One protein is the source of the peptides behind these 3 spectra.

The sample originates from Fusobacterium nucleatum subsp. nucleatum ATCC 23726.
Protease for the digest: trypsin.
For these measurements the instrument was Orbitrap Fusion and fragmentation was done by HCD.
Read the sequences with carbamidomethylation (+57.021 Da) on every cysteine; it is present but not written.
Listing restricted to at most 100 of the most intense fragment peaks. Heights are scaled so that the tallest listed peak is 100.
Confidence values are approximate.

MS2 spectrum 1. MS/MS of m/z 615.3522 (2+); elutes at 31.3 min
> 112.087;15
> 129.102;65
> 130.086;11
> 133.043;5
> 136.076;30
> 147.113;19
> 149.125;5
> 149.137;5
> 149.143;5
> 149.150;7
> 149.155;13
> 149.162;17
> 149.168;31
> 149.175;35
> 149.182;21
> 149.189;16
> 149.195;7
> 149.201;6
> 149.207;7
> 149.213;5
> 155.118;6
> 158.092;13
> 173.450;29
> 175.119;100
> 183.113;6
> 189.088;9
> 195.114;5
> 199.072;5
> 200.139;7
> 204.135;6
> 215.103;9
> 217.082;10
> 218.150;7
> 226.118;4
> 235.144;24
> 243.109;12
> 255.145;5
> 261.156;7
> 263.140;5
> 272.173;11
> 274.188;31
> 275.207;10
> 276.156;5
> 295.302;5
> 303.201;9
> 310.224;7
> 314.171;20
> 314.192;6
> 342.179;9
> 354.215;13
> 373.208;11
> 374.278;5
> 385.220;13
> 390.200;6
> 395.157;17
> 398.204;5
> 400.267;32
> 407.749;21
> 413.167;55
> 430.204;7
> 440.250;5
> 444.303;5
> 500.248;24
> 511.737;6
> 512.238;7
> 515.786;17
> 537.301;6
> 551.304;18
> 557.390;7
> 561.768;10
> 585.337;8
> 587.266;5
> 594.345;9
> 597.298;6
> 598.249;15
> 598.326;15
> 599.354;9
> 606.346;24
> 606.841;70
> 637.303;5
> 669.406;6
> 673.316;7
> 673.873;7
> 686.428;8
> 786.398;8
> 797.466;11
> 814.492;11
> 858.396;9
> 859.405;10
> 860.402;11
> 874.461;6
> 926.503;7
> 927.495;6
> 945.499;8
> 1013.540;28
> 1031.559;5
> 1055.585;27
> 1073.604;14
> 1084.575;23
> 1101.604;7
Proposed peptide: KASEQEIIRR, 99%
Explained peaks: 175.119 y1; 444.303 y3; 557.390 y4; 686.428 y5; 814.492 y6; 407.749 y6^2+; 515.786 y8^2+; 1101.604 y9; 551.304 y9^2+; 200.139 b2; 673.316 b6; 786.398 b7; 1055.585 b9; 158.092 y1-17; 314.192 y2-17; 669.406 y5-17; 797.466 y6-17; 926.503 y7-17; 1013.540 y8-17; 1084.575 y9-17; 183.113 b2-17; 398.204 b4-18; 606.346 precursor-18^2+; 606.841 precursor-17^2+; 112.087 immonium R-17

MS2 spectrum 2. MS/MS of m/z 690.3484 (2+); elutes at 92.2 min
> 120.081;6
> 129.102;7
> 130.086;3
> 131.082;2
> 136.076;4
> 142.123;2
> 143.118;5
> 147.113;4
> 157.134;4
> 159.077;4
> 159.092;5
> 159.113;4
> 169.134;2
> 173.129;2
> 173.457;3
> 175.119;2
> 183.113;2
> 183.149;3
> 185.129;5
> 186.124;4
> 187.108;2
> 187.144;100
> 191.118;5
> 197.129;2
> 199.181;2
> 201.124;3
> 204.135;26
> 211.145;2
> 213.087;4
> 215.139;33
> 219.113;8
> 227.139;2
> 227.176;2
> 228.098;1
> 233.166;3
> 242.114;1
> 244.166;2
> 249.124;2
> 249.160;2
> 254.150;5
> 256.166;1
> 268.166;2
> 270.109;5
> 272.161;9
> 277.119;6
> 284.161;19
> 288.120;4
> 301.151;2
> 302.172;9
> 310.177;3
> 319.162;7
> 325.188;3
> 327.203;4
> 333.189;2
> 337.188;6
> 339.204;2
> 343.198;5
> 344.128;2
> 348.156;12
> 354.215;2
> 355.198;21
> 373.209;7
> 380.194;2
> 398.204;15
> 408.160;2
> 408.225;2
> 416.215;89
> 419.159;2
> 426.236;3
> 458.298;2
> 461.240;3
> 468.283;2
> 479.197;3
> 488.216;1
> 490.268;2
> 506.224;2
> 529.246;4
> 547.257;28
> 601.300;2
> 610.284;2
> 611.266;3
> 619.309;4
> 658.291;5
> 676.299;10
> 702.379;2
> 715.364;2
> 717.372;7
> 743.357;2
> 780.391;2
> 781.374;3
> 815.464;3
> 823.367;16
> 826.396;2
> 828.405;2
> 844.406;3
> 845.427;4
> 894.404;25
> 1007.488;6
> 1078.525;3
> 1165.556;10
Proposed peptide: TLSAIAFEMPDGK, 99%
Explained peaks: 147.113 y1; 204.135 y2; 319.162 y3; 416.215 y4; 547.257 y5; 676.299 y6; 823.367 y7; 894.404 y8; 1007.488 y9; 1078.525 y10; 1165.556 y11; 215.139 b2; 302.172 b3; 373.209 b4; 129.102 y1-18; 130.086 y1-17; 186.124 y2-18; 187.108 y2-17; 301.151 y3-18; 398.204 y4-18; 529.246 y5-18; 658.291 y6-18; 197.129 b2-18; 284.161 b3-18; 355.198 b4-18; 468.283 b5-18; 187.144 a2; 131.082 internal SA-28; 157.134 internal AI-28; 159.077 internal SA; 173.129 internal LS-28; 183.113 internal LS-18; 185.129 internal AI; 191.118 internal AF-28; 201.124 internal LS; 213.087 internal PD; 219.113 internal AF; 249.124 internal FE-28; 254.150 internal LSA-18; 256.166 internal AIA; 270.109 internal PDG; 272.161 internal LSA; 277.119 internal FE; 343.198 internal SAIA; 344.128 internal MPD; 348.156 internal AFE; 408.160 internal FEM; 461.240 internal IAFE; 479.197 internal AFEM; 120.081 immonium F

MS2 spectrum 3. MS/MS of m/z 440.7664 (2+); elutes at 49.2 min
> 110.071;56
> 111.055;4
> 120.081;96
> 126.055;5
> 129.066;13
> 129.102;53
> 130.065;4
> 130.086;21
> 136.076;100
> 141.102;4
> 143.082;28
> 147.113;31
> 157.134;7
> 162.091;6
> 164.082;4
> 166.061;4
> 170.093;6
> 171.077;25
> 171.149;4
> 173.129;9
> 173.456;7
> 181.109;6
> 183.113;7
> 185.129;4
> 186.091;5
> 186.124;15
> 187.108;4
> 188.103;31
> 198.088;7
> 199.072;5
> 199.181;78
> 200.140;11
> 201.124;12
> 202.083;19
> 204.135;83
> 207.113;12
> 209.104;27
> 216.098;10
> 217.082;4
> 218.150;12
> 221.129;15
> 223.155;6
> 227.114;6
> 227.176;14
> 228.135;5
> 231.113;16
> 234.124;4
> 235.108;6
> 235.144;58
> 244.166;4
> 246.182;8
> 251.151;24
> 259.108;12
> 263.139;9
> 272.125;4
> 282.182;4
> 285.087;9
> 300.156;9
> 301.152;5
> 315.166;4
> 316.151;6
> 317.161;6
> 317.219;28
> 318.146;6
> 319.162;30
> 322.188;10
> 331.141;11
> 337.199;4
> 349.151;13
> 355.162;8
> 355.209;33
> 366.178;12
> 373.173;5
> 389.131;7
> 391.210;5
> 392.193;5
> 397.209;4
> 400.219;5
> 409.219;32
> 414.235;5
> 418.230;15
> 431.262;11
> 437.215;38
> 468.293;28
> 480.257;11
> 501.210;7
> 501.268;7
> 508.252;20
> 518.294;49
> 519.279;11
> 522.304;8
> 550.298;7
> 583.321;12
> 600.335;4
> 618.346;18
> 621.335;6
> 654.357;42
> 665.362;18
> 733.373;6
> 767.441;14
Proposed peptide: LLADLHAK, 99%
Explained peaks: 147.113 y1; 218.150 y2; 355.209 y3; 468.293 y4; 583.321 y5; 654.357 y6; 767.441 y7; 227.176 b2; 129.102 y1-18; 130.086 y1-17; 200.140 y2-18; 201.124 y2-17; 337.199 y3-18; 199.181 a2; 300.156 internal LAD; 322.188 internal LHA; 366.178 internal DLH; 437.215 internal ADLH; 110.071 immonium H

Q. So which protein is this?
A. UPF0371 protein FN1121 (FN1121, Q8REI1).

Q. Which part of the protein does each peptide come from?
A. LLADLHAK (36-43), KASEQEIIRR (297-306), TLSAIAFEMPDGK (367-379).

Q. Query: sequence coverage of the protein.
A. 6% (31 of 506 residues).